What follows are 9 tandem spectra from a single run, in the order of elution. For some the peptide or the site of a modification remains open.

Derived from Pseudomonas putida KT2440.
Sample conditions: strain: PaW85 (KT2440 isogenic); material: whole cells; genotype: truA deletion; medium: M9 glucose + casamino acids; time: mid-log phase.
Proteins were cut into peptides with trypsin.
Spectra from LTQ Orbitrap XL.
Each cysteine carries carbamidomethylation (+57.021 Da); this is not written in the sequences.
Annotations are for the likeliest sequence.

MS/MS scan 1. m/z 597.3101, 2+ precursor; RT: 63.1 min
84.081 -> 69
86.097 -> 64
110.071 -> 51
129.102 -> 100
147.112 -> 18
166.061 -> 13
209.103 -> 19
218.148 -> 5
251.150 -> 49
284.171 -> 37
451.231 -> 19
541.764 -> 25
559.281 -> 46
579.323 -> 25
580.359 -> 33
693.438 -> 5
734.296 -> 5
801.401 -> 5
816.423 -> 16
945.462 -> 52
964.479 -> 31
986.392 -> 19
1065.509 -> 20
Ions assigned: 559.281: y5 | 801.401: y7 +EI | 964.479: y8 +Y | 1065.509: y9 +T | 84.081: imm. K-NH3 | 86.097: imm. L/I
Match: KTYEIPEASR (0.90)
Calculated monoisotopic mass: 1192.6088 Da | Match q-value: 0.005 | Source protein: DNA gyrase subunit A (gyrA, Q88M08) | Organism: Pseudomonas putida

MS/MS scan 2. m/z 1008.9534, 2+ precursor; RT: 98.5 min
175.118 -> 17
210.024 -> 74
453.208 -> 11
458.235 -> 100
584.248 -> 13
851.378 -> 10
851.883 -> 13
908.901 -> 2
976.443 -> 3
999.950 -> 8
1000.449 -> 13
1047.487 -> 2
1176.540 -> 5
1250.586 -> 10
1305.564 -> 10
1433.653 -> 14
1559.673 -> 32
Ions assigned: 175.118: y1 +R | 458.235: y4 +PAD | 976.443: y9 | 1047.487: y10 +A | 1305.564: y12 +EE | 1433.653: y13 +K | 851.378: y15^2 +HM | 908.901: y16^2 +D | 453.208: b4 | 584.248: b5 +M | 1559.673: b14 | 999.950: prec-H2O^2 | 1000.449: prec-NH3^2 | 851.883: y15^2+i
Match: TVDHMKEEAANFADPADR (0.99)
Calculated monoisotopic mass: 2015.9007 Da | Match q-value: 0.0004 | Source protein: RNA polymerase-binding transcription factor DksA (dksA, Q88DX5) | Organism: Pseudomonas putida

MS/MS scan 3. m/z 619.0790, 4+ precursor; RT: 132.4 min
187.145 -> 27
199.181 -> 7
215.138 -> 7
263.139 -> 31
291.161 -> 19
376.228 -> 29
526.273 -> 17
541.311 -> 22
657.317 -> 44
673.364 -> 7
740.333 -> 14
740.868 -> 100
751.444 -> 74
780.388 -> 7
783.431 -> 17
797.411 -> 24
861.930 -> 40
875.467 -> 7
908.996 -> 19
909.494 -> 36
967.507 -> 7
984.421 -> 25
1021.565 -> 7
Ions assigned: 541.311: y5 | 751.444: y7 +PL | 376.228: y7^2 | 908.996: y16^2 | 526.273: b5 | 657.317: b6 +M | 984.421: b9 +PDD | 740.868: b13^2 | 797.411: b14^2 +I | 861.930: b15^2 +E | 909.494: y16^2+i
Match: ANRPSMPDDLRVQIEPLHASVK (0.90)
Calculated monoisotopic mass: 2472.2907 Da | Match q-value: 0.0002 | Source protein: DNA polymerase I (polA, Q88RK6) | Organism: Pseudomonas putida

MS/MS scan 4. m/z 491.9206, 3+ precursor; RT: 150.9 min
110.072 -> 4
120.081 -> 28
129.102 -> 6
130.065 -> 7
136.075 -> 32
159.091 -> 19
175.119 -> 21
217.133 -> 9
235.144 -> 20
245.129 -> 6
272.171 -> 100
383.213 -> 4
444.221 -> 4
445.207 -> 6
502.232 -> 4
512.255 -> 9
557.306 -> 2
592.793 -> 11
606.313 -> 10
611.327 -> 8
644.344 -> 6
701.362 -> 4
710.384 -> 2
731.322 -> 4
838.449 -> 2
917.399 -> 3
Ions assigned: 175.119: y1 +R | 383.213: y3 +AH | 512.255: y4 +E | 611.327: y5 +V | 710.384: y6 +V | 838.449: y7 +Q | 606.313: y10^2 +PFE | 245.129: b2-H2O | 235.144: a2 | 110.072: imm. H | 120.081: imm. F | 136.075: imm. Y
Match: VYPFEQVVEAHR (0.99)
Calculated monoisotopic mass: 1472.7412 Da | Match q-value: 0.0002 | Source protein: Alcohol dehydrogenase, zinc-containing (PP_2827, Q88J22) | Organism: Pseudomonas putida

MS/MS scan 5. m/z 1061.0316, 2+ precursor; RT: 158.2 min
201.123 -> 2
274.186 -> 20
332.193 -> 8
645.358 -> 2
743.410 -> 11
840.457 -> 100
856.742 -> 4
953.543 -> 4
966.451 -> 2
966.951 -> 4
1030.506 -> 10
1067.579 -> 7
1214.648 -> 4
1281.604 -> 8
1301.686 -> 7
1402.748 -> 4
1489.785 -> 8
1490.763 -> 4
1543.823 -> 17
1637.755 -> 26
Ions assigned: 274.186: y2 +VR | 743.410: y7 | 840.457: y8 +P | 953.543: y9 +L | 1067.579: y10 +N | 1214.648: y11 +F | 1301.686: y12 +S | 1402.748: y13 +T | 1489.785: y14 +S | 1281.604: b11 | 201.123: TV internal
Match: VFQEQSTSFNLPPGTVDVR (0.99)
Calculated monoisotopic mass: 2120.0538 Da | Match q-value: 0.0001 | Source protein: 3-phosphoglycerate kinase (PP_0587, Q88QA7) | Organism: Pseudomonas putida

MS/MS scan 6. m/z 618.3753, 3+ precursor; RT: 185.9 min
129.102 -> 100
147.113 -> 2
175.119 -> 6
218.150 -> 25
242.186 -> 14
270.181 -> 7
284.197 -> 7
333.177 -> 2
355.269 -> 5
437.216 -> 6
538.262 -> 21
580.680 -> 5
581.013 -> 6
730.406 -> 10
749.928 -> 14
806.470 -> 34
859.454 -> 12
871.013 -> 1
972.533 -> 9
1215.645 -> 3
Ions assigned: 147.113: y1 +K | 218.150: y2 +A | 333.177: y3 +D | 730.406: y7 | 859.454: y8 +E | 972.533: y9 +L | 1215.645: y11 +DK | 749.928: y14^2 +GLL | 806.470: y15^2 +L | 580.680: y16^3 +K | 242.186: b2 +IK | 355.269: b3 +L | 129.102: y1-H2O | 284.197: LGL internal | 581.013: y16^3+i
Match: IKLGLLDKLELGNLDAK (0.99)
Calculated monoisotopic mass: 1852.1033 Da | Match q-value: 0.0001 | Source protein: GDP-mannose 4,6-dehydratase (gmd, Q88LX8) | Organism: Pseudomonas putida

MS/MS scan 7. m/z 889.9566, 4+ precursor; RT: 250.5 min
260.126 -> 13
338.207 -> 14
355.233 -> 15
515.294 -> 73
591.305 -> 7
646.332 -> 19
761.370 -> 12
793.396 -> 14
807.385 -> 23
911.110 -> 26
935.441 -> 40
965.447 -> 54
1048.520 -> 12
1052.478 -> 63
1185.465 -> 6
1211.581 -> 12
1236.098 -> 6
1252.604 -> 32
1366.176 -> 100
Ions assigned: 591.305: y4 | 807.385: y6 +TD | 935.441: y7 +Q | 1048.520: y8 +I | 1211.581: y9 +Y | 1236.098: y21^2 | 1366.176: y23^2 +PY | 911.110: y23^3 | 355.233: b3 +QIL | 338.207: b3-NH3 | 260.126: TSA internal
Match: QILVTSALPYANGSIHLGHMLEYIQTDMWVR (0.90)
Calculated monoisotopic mass: 3555.8007 Da | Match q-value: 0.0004 | Source protein: Methionine--tRNA ligase (metG, Q88NV7) | Organism: Pseudomonas putida

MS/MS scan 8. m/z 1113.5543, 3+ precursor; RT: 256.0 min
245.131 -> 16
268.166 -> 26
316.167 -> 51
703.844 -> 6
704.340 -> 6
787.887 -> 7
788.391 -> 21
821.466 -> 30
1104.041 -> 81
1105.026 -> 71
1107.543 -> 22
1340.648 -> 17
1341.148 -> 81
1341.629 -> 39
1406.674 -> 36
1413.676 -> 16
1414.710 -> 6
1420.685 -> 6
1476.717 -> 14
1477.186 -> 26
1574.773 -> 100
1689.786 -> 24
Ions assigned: 821.466: y7 | 1406.674: y13 | 703.844: y13^2 | 1574.773: y15 +PA | 787.887: y15^2 | 1689.786: y16 +D | 1341.148: y25^2 | 245.131: b2 +ML | 316.167: b3 +A | 1107.543: prec-H2O^3 | 268.166: PLG internal | 704.340: y13^2+i
Match: MLALAGTPLGMDFAFLDPAPDACAAPLGEHLR (0.50); alternatively MLALAGTPLGMNFAFLDPAPDACAAPLGEHLR via the M+1 peak (0.05)

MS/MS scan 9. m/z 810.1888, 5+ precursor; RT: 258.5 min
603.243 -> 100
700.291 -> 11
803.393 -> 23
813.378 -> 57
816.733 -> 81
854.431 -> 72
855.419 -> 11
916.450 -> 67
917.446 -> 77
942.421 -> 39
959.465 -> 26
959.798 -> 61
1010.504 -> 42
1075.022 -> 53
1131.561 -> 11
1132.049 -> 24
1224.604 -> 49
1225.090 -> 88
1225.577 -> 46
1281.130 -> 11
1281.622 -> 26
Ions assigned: 803.393: y13^2 | 917.446: y15^2 +LD | 1010.504: y17^2 +SV | 1075.022: y18^2 +E | 1131.561: y19^2 +L | 1224.604: y21^2 +DA | 816.733: y21^3 | 1281.130: y22^2 +L | 854.431: y22^3 | 916.450: y23^3 +W | 959.465: y24^3 +E | 603.243: b5 | 700.291: b6 +P | 813.378: b7 +I | 942.421: b8 +E | 959.798: y24^3+i | 1281.622: y22^2+i
Match: MQDLDPIETQEWLDALESVLDKEGEDRAHYLMTR (0.90)
Calculated monoisotopic mass: 4045.9037 Da | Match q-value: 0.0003 | Source protein: Pyruvate dehydrogenase E1 component (aceE, Q88QZ5) | Organism: Pseudomonas putida